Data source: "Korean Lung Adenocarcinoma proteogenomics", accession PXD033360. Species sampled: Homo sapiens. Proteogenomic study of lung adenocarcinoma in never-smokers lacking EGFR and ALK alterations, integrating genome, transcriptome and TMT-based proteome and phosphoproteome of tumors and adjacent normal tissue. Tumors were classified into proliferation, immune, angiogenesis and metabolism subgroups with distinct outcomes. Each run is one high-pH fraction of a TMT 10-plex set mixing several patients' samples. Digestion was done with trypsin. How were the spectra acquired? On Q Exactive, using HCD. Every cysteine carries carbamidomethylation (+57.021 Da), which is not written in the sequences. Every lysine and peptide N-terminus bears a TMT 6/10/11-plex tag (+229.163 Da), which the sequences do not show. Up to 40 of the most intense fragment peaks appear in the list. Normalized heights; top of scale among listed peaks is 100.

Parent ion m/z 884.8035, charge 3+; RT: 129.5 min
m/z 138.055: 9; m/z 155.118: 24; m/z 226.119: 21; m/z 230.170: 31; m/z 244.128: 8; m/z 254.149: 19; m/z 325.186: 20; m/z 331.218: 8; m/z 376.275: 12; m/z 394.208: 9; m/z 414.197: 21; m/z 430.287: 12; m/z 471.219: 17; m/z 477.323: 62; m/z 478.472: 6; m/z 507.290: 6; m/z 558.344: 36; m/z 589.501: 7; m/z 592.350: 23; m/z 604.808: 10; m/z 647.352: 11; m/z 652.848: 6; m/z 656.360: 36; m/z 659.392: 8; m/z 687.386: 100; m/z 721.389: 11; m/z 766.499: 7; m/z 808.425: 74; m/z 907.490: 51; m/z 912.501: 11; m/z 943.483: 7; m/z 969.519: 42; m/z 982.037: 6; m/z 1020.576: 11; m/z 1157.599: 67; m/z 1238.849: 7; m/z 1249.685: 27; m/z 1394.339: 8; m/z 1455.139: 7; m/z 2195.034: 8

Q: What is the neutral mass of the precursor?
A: Multiplying (m/z − 1.00728) by 3 gives a neutral mass of 2651.389 Da.

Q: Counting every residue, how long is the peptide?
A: It contains 21 residues.

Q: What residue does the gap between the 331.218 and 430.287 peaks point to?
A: A difference of 99.069 is observed; it matches valine (V), residue mass 99.068.

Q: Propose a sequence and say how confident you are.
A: TVQEPQGSM(ox)SIAASLVSEDTK (probable)

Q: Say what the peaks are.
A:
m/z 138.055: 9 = unknown; m/z 155.118: 24 = unknown; m/z 226.119: 21 = internal PQ; m/z 230.170: 31 = tag ion; m/z 244.128: 8 = unknown; m/z 254.149: 19 = unknown; m/z 325.186: 20 = unknown; m/z 331.218: 8 = b1+; m/z 376.275: 12 = y1+; m/z 394.208: 9 = unknown; m/z 414.197: 21 = unknown; m/z 430.287: 12 = b2+; m/z 471.219: 17 = unknown; m/z 477.323: 62 = y2+; m/z 478.472: 6 = unknown; m/z 507.290: 6 = unknown; m/z 558.344: 36 = b3+; m/z 589.501: 7 = unknown; m/z 592.350: 23 = y3+; m/z 604.808: 10 = unknown; m/z 647.352: 11 = unknown; m/z 652.848: 6 = unknown; m/z 656.360: 36 = unknown; m/z 659.392: 8 = a4+; m/z 687.386: 100 = b4+; m/z 721.389: 11 = y4+; m/z 766.499: 7 = unknown; m/z 808.425: 74 = y5+; m/z 907.490: 51 = y6+; m/z 912.501: 11 = b6+; m/z 943.483: 7 = unknown; m/z 969.519: 42 = b7+; m/z 982.037: 6 = unknown; m/z 1020.576: 11 = y7+; m/z 1157.599: 67 = unknown; m/z 1238.849: 7 = unknown; m/z 1249.685: 27 = y10+; m/z 1394.339: 8 = unknown; m/z 1455.139: 7 = unknown; m/z 2195.034: 8 = unknown

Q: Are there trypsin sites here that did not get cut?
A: None.

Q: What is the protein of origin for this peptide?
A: RAB11-binding protein RELCH (RELCH, Q9P260), residues 1171 to 1191.

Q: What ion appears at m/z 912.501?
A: The signal at m/z 912.501 corresponds to b6+, namely the first 6 residues (TVQEPQ), charge 1+.

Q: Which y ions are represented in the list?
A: y1, y2, y3, y4, y5, y6, y7 and y10.